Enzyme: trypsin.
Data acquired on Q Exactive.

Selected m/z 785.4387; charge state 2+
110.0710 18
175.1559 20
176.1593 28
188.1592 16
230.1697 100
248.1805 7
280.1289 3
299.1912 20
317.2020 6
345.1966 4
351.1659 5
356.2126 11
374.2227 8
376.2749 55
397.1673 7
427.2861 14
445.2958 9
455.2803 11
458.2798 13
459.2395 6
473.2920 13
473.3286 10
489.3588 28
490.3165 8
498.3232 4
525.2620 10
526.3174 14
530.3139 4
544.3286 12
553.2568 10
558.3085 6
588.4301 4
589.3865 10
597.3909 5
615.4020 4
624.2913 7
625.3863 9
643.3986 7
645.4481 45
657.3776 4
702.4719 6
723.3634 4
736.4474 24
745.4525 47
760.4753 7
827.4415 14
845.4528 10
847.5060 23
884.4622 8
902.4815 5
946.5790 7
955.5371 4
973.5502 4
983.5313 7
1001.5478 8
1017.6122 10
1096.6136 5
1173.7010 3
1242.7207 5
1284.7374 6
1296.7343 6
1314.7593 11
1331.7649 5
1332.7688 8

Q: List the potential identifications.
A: (+229.16)-S(+79.97)GVAVSDGVIK(+229.16) - 99%

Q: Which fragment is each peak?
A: 230.1697: intact tag; 356.2126: b2-H3PO4; 376.2749: y1; 397.1673: b1; 455.2803: b3-H3PO4; 489.3588: y2; 525.2620: a3; 526.3174: b4-H3PO4; 553.2568: b3; 588.4301: y3; 624.2913: b4; 625.3863: b5-H3PO4; 645.4481: y4; 723.3634: b5; 736.4474: p-H3PO4^2; 760.4753: y5; 827.4415: b7-H3PO4; 847.5060: y6; 884.4622: b8-H3PO4; 946.5790: y7; 983.5313: b9-H3PO4; 1017.6122: y8; 1096.6136: b10-H3PO4; 1173.7010: y10

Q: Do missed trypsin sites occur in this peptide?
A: No missed cleavages.